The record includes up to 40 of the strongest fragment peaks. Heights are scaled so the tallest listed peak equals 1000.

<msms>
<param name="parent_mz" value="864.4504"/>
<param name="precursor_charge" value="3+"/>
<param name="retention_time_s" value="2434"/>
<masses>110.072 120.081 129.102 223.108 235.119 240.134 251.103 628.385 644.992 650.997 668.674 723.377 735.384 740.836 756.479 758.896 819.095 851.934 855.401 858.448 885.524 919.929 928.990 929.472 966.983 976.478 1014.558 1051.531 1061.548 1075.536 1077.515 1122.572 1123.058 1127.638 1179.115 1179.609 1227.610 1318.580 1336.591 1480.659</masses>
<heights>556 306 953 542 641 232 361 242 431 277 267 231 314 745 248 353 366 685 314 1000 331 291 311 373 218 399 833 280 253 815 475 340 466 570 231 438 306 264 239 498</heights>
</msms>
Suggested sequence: HPITNATPDEMEKIEEQLLNLR [90%]
PTMs: none
Theoretical neutral mass: 2590.3061 Da
Mass error: +9.0 ppm
Share of listed intensity explained: 41%
Cleavages seen: 8 of 21
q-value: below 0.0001
Protein match: Probable tRNA sulfurtransferase (thiI, Q6LXJ6)
Position in protein: 354-375
Organism: Methanococcus maripaludis
Observed mass: 2590.329 Da
Order not shown by the fragments: H1-P2, T4-T7, P8-E12, Q17-R22
Fragment ions: 756.479 y6, 885.524 y7 +E, 1014.558 y8 +E, 1127.638 y9 +I, 628.385 y10++ +K, 928.990 y15++, 1122.572 y19++, 1179.115 y20++ +I, 235.119 b2 +HP, 735.384 b7, 1336.591 b12, 929.472 b9-H2O, 1318.580 b12-H2O, 858.448 prec-H2O+++, 110.072 imm. H, 1179.609 y20++ 13C

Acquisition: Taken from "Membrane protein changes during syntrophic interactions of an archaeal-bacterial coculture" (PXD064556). The study's record names Nitratidesulfovibrio vulgaris str. Hildenborough and Methanococcus maripaludis S2. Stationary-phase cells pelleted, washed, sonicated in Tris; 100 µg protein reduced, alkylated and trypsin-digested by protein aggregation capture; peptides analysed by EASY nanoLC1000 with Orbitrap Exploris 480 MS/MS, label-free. Experimental condition: treatment: monoculture; material: whole cells; medium: CCMA medium, anaerobic, 37 °C; time: stationary phase. Protein cleavage by trypsin. Mass spectrometer Orbitrap Exploris 480, fragmentation HCD.